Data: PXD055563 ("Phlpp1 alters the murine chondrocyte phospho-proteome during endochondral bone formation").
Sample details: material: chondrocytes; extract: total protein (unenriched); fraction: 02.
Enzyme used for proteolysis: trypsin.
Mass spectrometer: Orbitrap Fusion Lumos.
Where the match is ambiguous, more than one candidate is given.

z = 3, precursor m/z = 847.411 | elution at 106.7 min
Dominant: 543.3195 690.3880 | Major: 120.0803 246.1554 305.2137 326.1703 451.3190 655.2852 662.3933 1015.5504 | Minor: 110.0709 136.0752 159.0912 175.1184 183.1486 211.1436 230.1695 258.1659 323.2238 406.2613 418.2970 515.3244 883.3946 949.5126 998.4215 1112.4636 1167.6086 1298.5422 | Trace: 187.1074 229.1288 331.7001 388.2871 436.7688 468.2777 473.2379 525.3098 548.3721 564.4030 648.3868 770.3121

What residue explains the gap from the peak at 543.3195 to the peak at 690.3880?
The peaks are 147.0685 apart, matching phenylalanine (F) with residue mass 147.0684.

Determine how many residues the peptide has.
Residue count: 18.

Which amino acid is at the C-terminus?
R, arginine.

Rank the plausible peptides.
[TMTpro]-THFPLDVQWNDLDYMDAR, 0.99

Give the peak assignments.
110.0709: imm(H), 120.0803: imm(F), 136.0752: imm(Y), 159.0912: imm(W), 175.1184: y1, 183.1486: internal PL-CO, 211.1436: internal PL, 229.1288: y2-NH3, 246.1554: y2, 305.2137: cleaved tag, 326.1703: internal PLD, 406.2613: b1, 473.2379: internal FPLD, 515.3244: a2, 525.3098: b2-H2O, 543.3195: b2, 655.2852: y5, 662.3933: a3, 690.3880: b3, 770.3121: y6, 883.3946: y7, 998.4215: y8, 1015.5504: b6, 1112.4636: y9, 1298.5422: y10

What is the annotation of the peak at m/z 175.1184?
The annotation at m/z 175.1184 is y1, which stands for the last residue (R), charge 1+.